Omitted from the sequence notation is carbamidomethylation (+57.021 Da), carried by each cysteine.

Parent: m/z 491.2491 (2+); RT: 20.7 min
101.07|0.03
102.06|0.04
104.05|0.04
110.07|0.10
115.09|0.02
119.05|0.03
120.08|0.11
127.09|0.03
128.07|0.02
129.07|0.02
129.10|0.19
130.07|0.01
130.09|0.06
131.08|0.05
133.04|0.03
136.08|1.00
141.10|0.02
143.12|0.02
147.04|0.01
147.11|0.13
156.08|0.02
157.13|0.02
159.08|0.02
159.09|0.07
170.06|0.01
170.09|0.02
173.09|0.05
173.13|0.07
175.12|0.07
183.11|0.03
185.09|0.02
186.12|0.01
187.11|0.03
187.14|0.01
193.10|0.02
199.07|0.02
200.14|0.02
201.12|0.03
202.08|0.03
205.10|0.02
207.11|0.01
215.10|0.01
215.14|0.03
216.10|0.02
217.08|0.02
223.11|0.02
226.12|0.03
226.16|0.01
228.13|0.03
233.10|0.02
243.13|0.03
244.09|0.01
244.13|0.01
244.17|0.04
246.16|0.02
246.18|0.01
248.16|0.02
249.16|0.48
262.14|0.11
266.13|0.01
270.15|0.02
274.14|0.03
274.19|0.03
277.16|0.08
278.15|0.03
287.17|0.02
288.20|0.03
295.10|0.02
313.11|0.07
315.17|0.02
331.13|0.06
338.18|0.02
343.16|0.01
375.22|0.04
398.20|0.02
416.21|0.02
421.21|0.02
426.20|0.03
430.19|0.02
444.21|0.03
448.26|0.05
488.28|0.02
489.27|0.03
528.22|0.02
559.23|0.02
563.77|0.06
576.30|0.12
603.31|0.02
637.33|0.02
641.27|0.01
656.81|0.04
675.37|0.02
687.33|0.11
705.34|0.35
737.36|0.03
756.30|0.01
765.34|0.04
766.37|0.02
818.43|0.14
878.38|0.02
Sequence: YLESNLDK
Est. probability: 99%
Mods: none; Mass error: +2.2 ppm; Protein: CD109 antigen (LOC116299474, A0A6P8I7L3); Neutral mass: 980.484 Da; Residues whose order the peaks leave open: none
What each peak is: y1 (147.11); y2 (262.14); y3 (375.22); y4 (489.27); y5 (576.30); y6 (705.34); y7 (818.43); b2 (277.16); y1-H2O (129.10); y1-NH3 (130.09); y2-H2O (244.13); y6-H2O (687.33); a2 (249.16); int. ES-H2O (199.07); int. NL-CO (200.14); int. SN (202.08); int. LE-CO (215.14); int. ES (217.08); int. NL (228.13); int. LE (243.13); int. ESN-H2O (313.11); int. SNL (315.17); int. ESN (331.13); int. NLD (343.16); int. SNLD (430.19); int. LESN (444.21); immonium E (102.06); immonium Y (136.08)

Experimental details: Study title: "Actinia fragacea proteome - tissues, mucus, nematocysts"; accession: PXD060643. Source species: Actinia fragacea. Recorded for this sample: extract: SDT buffer protein extract, trypsin digest. Digestion: trypsin. The spectra come from Q Exactive HF, and fragmentation was by HCD.